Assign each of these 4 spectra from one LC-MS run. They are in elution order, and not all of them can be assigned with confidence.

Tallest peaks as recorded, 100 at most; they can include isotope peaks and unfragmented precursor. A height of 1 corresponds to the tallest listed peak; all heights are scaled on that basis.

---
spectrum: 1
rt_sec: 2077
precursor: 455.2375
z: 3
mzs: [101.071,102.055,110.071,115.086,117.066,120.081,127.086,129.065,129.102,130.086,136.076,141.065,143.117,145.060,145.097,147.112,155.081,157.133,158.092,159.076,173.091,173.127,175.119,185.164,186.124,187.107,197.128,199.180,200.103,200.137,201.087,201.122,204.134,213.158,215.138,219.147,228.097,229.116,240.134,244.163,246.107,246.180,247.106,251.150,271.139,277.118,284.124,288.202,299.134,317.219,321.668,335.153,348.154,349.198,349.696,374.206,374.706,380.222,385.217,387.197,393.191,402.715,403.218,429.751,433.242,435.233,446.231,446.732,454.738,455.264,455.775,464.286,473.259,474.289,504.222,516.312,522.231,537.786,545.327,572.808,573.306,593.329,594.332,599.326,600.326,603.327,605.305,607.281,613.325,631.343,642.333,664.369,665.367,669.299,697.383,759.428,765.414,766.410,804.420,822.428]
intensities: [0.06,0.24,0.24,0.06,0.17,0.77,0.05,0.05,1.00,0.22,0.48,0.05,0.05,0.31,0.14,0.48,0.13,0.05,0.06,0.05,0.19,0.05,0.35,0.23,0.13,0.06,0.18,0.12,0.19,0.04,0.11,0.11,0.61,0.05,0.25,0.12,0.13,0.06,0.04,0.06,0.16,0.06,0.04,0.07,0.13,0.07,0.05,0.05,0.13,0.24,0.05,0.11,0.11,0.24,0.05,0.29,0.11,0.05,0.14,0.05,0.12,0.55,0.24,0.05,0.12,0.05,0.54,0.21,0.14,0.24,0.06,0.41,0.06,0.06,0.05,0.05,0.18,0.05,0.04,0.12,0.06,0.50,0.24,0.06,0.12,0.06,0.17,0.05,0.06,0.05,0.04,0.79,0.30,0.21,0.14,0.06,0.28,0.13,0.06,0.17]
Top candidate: TGRTGHWLNHGK (prob. 0.40); AQTATPGGDTIFGK (prob. 0.10); something unlisted (prob. 0.50)
Different peptides fit this precursor.
Assigned peaks (top candidate):
110.071,immonium H
129.102,y1-H2O
130.086,y1-NH3
141.065,b2-H2O
147.112,y1
158.092,b3^2
159.076,b2
186.124,y2-H2O
187.107,y2-NH3
200.103,b4-NH3^2
204.134,y2
446.231,y7^2
446.732,y7^2+i
Further peaks fit a co-eluting peptide: SGTAEFLGK (2+, m/z 455.24): b2 145.060, b3 246.107, y3 317.219, y4 464.286, y5 593.329, y6 664.369, y7 765.414, y8 822.428

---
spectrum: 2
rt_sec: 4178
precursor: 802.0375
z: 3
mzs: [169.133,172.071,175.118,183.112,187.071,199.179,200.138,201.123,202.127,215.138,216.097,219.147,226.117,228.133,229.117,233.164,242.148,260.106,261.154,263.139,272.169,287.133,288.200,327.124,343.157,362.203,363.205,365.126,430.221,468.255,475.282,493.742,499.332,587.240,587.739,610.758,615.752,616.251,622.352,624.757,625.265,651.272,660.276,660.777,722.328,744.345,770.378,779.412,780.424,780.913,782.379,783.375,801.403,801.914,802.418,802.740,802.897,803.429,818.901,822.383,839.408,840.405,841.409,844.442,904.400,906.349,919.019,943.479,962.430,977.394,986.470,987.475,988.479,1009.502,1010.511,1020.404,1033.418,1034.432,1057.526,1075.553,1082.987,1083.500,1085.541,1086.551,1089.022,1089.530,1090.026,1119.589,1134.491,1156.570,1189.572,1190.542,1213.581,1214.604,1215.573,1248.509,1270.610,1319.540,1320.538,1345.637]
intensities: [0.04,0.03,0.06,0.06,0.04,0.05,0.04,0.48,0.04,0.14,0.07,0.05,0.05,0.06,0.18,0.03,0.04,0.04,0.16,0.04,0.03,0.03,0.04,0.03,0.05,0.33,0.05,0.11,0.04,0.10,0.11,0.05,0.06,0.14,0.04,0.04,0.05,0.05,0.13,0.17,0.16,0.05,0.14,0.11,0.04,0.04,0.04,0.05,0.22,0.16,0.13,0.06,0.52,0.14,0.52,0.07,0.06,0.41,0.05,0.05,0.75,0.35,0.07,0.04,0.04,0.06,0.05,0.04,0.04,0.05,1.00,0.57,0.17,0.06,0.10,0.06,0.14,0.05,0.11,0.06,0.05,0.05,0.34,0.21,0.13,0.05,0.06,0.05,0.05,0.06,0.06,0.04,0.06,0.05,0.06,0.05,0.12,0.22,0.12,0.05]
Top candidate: unidentified

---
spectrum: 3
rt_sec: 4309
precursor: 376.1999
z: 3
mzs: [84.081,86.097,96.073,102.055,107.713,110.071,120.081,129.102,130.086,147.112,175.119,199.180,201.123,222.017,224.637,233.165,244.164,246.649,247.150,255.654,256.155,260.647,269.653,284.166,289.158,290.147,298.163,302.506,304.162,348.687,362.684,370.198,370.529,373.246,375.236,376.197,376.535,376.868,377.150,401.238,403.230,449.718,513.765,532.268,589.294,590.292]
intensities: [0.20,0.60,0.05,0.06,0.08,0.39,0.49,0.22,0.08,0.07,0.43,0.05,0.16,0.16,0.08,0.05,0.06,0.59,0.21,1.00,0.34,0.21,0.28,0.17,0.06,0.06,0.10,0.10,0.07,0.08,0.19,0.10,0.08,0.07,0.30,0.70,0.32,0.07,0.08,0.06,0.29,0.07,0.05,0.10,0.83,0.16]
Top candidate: KLEHSLEDR (prob. 0.45); something unlisted (prob. 0.55)
Assigned peaks:
84.081,immonium K-NH3
86.097,immonium L/I
102.055,immonium E
110.071,immonium H
175.119,y1
289.158,b5-H2O^2
290.147,y2
298.163,b5^2
370.198,parent-H2O^3
370.529,parent-H2O^3+i
376.197,parent^3
376.535,parent^3+i
376.868,parent^3+2i
532.268,y4

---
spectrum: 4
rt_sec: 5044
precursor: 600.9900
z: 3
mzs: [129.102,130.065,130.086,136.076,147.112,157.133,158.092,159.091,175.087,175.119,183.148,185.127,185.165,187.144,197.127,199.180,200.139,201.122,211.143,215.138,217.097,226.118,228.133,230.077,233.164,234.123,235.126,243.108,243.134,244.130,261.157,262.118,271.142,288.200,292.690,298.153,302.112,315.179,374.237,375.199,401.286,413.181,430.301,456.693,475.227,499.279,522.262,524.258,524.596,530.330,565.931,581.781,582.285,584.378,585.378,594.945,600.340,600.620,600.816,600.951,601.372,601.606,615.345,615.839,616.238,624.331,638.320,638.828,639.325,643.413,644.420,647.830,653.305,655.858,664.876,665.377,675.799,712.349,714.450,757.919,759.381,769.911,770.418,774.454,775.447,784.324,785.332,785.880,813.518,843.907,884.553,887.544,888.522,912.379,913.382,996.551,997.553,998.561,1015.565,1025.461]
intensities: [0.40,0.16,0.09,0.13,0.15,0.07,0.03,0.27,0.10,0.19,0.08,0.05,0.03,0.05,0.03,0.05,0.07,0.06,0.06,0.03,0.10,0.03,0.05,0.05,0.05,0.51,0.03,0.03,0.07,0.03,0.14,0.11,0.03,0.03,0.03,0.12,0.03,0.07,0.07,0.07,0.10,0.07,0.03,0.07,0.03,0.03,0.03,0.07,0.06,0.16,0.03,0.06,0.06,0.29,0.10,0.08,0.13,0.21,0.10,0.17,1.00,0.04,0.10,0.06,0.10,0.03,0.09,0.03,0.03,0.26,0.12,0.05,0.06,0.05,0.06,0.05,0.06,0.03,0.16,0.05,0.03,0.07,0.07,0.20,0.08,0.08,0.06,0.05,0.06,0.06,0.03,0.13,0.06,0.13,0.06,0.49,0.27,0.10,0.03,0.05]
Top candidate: not identified
Seems to contain ions of: YEHADPAQLMLEILR (3+, m/z 600.31): y1 175.119, y2 288.200, y3 401.286, y4 530.330, b5 616.238, y5 643.413, y6 774.454, b7 784.324, y7 887.544, b8 912.379

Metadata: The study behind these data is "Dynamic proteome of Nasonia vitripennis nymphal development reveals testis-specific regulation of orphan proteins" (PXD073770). The sample under study is from Nasonia vitripennis. The sample was digested using trypsin. Instrument | Q Exactive HF.